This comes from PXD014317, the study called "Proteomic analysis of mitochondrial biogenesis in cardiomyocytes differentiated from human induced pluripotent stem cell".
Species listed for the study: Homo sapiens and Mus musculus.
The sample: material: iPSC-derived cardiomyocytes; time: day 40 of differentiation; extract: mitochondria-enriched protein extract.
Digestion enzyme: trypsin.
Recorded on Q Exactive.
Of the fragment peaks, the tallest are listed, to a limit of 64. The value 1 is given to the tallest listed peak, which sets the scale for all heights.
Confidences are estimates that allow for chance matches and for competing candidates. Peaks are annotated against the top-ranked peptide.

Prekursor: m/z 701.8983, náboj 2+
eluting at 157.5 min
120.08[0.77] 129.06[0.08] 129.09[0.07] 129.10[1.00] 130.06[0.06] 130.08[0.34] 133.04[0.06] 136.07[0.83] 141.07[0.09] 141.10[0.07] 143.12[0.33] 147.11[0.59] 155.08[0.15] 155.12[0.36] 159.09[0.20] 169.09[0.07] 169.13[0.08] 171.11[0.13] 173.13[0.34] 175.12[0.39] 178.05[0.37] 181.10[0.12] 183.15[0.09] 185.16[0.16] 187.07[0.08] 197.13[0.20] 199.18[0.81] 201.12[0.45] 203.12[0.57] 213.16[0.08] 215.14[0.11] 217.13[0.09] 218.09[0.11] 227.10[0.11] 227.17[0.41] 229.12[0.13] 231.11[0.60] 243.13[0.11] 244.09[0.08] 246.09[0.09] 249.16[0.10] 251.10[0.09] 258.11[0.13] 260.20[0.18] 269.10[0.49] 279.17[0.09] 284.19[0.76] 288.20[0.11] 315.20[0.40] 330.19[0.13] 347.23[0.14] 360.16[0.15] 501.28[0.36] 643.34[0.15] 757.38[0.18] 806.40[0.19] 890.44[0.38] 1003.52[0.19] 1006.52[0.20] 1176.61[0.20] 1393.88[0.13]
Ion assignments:
129.10 → y1-H2O
130.08 → y1-NH3
136.07 → immonium Y
147.11 → y1
199.18 → a2
201.12 → y2-NH3
227.17 → b2
284.19 → b3
315.20 → y3
643.34 → y6
806.40 → y7
1006.52 → y9
1176.61 → y11
Peptide: LLGISLYAEQPAK
Assignment confidence: 99%
PTMs: none; Theoretical neutral mass: 1401.7868 Da; Matched intensity: 41%; Bond coverage: 7 of 12; Protein match: Mitochondrial intermediate peptidase (MIPEP, Q99797); Taxon: Homo sapiens